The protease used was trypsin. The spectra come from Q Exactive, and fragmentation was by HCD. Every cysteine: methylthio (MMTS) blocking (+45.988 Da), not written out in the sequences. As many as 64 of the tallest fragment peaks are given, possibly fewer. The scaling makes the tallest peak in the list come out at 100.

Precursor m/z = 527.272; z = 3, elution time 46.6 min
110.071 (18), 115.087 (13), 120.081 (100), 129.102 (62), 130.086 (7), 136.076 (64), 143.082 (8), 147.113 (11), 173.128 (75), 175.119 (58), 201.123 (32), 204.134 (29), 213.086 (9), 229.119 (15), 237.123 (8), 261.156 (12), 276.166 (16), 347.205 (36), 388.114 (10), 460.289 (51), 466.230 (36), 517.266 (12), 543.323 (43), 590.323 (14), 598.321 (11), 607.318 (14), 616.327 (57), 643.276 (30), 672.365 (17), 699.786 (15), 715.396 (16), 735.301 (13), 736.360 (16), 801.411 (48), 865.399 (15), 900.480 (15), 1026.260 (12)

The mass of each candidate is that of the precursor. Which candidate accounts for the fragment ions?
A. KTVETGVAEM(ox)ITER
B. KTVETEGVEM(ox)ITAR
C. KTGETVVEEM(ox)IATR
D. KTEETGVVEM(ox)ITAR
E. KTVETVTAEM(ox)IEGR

Answer: C, KTGETVVEEM(ox)IATR. Compare the matched b and y ions: 4 for A, 5 for B, 10 for C, 5 for D and 1 for E.

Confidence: very high
What each peak is: 175.119: y1, 276.166: y2, 347.205: y3, 460.289: y4, 607.318: y5, 736.360: y6, 865.399: y7, 517.266: b5, 616.327: b6, 715.396: b7, 543.323: y5-CH4SO, 672.365: y6-CH4SO, 801.411: y7-CH4SO, 900.480: y8-CH4SO, 598.321: b6-H2O